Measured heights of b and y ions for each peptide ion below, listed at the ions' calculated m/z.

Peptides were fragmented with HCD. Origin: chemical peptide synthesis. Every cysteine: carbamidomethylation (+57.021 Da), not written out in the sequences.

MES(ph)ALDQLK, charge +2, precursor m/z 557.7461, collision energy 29
	147.113 = 81 = y1
	260.197 = 31 = y2
	261.090 = 73 = b2
	388.255 = 25 = y3
	428.089 = 13 = b3
	492.226 = 15 = y8++
	503.282 = 100 = y4
	616.366 = 61 = y5
	687.404 = 44 = y6
	854.402 = 78 = y7
	983.445 = 17 = y8

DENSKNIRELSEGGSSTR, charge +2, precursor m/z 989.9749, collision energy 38
	175.119 = 73 = y1
	245.077 = 37 = b2
	276.167 = 13 = y2
	359.120 = 23 = b3
	363.199 = 10 = y3
	446.152 = 17 = b4
	450.231 = 6 = y4
	507.252 = 7 = y5
	543.762 = 2 = b9++
	564.274 = 72 = y6
	574.247 = 4 = b5
	589.792 = 6 = y11++
	646.334 = 13 = y12++
	688.290 = 20 = b6
	693.316 = 13 = y7
	703.355 = 8 = y13++
	708.342 = 3 = b12++
	765.363 = 3 = b14++
	767.403 = 16 = y14++
	780.348 = 35 = y8
	801.374 = 7 = b7
	810.919 = 11 = y15++
	867.940 = 45 = y16++
	893.432 = 38 = y9
	902.919 = 2 = b17++
	932.461 = 100 = y17++
	957.475 = 12 = b8
	1022.475 = 37 = y10
	1086.517 = 6 = b9
	1199.601 = 4 = b10
	1286.634 = 2 = b11
	1415.676 = 4 = b12

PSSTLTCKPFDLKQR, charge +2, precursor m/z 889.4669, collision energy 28
	544.357 = 43 = y4
	797.424 = 14 = y13++
	840.941 = 14 = y14++
	875.429 = 29 = b8
	903.505 = 100 = y7
	1031.600 = 14 = y8
	1191.630 = 29 = y9
	1234.577 = 29 = b11
	1292.678 = 57 = y10

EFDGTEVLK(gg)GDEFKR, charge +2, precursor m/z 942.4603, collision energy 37
	175.119 = 57 = y1
	277.118 = 9 = b2
	303.214 = 8 = y2
	392.145 = 5 = b3
	450.282 = 24 = y3
	550.214 = 5 = b5
	579.325 = 73 = y4
	679.257 = 5 = b6
	694.352 = 15 = y5
	751.373 = 100 = y6
	993.511 = 82 = y7
	1106.595 = 88 = y8
	1205.664 = 46 = y9
	1334.706 = 30 = y10
	1435.754 = 6 = y11
	1492.775 = 10 = y12